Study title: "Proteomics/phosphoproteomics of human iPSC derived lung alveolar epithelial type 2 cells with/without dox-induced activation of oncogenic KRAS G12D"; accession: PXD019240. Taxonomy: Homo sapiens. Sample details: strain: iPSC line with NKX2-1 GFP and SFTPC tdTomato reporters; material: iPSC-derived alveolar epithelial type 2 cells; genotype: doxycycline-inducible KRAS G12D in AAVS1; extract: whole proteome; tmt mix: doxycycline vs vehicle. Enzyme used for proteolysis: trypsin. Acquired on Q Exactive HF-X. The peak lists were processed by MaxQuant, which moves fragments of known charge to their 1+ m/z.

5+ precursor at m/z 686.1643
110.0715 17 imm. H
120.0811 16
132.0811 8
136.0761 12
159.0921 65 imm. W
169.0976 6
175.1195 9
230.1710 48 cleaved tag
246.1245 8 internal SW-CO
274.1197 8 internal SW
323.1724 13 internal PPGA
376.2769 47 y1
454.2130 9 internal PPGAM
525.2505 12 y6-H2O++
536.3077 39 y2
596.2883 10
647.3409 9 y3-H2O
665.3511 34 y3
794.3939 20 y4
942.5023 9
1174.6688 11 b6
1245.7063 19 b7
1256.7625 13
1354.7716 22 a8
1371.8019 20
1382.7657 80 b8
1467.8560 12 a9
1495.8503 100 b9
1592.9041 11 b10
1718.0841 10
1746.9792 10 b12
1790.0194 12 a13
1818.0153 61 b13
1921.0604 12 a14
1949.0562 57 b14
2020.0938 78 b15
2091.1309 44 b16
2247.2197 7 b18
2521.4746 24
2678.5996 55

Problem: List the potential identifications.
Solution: [TMT6plex]-GQC[Carbamidomethyl]IK[TMT6plex]EAHLPPGAMAAVGLSWEEC[Carbamidomethyl]K[TMT6plex] [confident, 99%]

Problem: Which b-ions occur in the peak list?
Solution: b6, b7, b8, b9, b10, b12, b13, b14, b15, b16 and b18.

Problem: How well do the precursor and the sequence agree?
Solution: The theoretical m/z is 686.1646, which gives an error of -0.4 ppm.

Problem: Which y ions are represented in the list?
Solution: y1, y2, y3 and y4.